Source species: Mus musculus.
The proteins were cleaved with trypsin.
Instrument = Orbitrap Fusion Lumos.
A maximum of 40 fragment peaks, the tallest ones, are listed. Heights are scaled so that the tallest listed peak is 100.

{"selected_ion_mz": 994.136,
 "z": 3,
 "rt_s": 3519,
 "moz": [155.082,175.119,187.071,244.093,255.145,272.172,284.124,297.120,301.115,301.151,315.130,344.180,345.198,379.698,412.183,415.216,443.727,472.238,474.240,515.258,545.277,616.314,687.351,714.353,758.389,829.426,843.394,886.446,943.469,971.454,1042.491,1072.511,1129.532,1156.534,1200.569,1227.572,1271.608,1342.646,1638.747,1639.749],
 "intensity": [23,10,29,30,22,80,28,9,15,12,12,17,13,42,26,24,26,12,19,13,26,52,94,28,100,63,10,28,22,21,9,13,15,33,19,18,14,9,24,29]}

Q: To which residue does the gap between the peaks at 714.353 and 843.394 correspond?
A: Observed difference: 129.041. Matching residue: glutamate (E). Residue mass: 129.043.

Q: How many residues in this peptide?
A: Number of residues: 33.

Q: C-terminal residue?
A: Arginine, R.

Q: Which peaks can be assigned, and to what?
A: y1 +R 175.119, y2 +P 272.172, y5 +GGE 515.258, y8 +GAA 714.353, y9 +E 843.394, y11 +GA 971.454, y12 +A 1042.491, y14 +GG 1156.534, y15 +A 1227.572, y19 1638.747, b1 +(tmt)-D 345.198, b2 +E 474.240, b3 +A 545.277, b4 +A 616.314, b5 +A 687.351, b6 +A 758.389, b7 +A 829.426, b8 +G 886.446, b9 +G 943.469, b10 +E 1072.511, b11 +G 1129.532, b12 +A 1200.569, b13 +A 1271.608, b14 +A 1342.646, y2-NH3 255.145, PG internal 155.082, GE internal 187.071, GGE internal 244.093, PGE internal 284.124, GEQ-H2O internal 297.120, GGEG internal 301.115, GEQ internal 315.130, PGEQ internal 412.183, y19 iso1 1639.749

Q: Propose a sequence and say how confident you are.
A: (tmt)-DEAAAAAGGEGAAAPGEQAGGAGAEGAAGGEPR (confidence 99%)

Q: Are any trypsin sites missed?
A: No site was missed.

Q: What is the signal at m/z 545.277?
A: m/z 545.277 represents b3, namely the first 3 residues (DEA), charge 1+.